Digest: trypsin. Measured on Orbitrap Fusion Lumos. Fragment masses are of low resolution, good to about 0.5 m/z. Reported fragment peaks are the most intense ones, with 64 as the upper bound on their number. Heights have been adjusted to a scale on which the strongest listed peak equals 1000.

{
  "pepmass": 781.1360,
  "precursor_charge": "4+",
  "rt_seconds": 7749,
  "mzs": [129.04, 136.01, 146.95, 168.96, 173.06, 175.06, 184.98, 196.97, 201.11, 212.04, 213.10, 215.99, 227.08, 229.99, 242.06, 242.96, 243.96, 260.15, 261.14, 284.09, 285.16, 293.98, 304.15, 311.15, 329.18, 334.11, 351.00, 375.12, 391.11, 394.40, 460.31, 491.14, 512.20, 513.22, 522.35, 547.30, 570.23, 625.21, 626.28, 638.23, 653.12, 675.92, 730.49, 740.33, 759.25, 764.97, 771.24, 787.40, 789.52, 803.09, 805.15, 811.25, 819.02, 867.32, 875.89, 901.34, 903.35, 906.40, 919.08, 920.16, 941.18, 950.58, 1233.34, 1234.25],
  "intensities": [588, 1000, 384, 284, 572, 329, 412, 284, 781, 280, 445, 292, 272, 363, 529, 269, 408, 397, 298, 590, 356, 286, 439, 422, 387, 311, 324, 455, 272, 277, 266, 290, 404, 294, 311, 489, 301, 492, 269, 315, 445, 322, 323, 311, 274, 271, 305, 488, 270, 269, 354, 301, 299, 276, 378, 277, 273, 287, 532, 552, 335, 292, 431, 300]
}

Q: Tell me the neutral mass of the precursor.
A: With 1.00728 as the proton mass, (m/z − 1.00728) × 4 = 3120.515 Da.

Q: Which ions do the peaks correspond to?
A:
146.95 → y1 +K
260.15 → y2 +L
375.12 → y3 +D
512.20 → y4 +H
625.21 → y5 +L
740.33 → y6 +D
903.35 → y7 +Y
1233.34 → y10 +KDS
950.58 → y15^2
201.11 → b2 +LS
329.18 → b3 +Q
570.23 → b5 +LQ
491.14 → b8^2 +TYM(ox)
129.04 → y1-H2O
242.06 → y2-H2O
173.06 → a2
136.01 → imm. Y
626.28 → y5 13C
1234.25 → y10 13C

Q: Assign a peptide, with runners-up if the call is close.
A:
1) LSQLQTYM(ox)IQFDQYIKDSYDLHDLK	high

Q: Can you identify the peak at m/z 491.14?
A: What appears at m/z 491.14 is b8^2, namely the first 8 residues (LSQLQTYM), charge 2+.